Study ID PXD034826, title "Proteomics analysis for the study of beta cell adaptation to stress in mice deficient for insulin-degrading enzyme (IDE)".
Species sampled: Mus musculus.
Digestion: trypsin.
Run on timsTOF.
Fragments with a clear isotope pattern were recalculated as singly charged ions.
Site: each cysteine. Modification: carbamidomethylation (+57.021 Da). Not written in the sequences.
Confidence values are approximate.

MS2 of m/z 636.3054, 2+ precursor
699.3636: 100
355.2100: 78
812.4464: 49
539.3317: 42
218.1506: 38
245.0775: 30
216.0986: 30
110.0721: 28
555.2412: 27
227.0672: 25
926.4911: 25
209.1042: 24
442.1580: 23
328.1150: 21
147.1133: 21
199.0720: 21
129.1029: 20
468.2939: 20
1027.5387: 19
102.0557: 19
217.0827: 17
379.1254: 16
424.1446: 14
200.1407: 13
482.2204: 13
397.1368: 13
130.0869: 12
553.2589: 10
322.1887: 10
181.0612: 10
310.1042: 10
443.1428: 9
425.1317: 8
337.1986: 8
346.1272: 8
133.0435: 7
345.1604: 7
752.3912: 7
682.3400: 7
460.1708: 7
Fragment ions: 102.0557 a1; 110.0721 imm. H; 129.1029 y1-H2O; 130.0869 y1-NH3; 133.0435 imm. C(cam); 147.1133 y1; 200.1407 y2-H2O; 209.1042 int(HA); 216.0986 int(TN); 217.0827 a2; 218.1506 y2; 227.0672 b2-H2O; 245.0775 b2; 322.1887 int(AIH); 328.1150 b3-H2O; 337.1986 y3-H2O; 345.1604 int(LCA); 346.1272 b3; 355.2100 y3; 442.1580 b4-H2O; 443.1428 b4-NH3; 460.1708 b4; 468.2939 y4; 482.2204 int(CAIH); 539.3317 y5; 555.2412 b5-H2O; 682.3400 y6-NH3; 699.3636 y6; 812.4464 y7; 926.4911 y8; 1027.5387 y9
Ranked matches:
1. EDTNLCAIHAK: 0.99
Modifications: only the fixed ones
Elemental formula: C52H86N16O19S
Monoisotopic mass: 1270.5976 Da
Backbone bonds with an ion: 9 of 10
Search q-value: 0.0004
Precursor neutral mass: 1270.596 Da
Peptide ends: one end was not made by the enzyme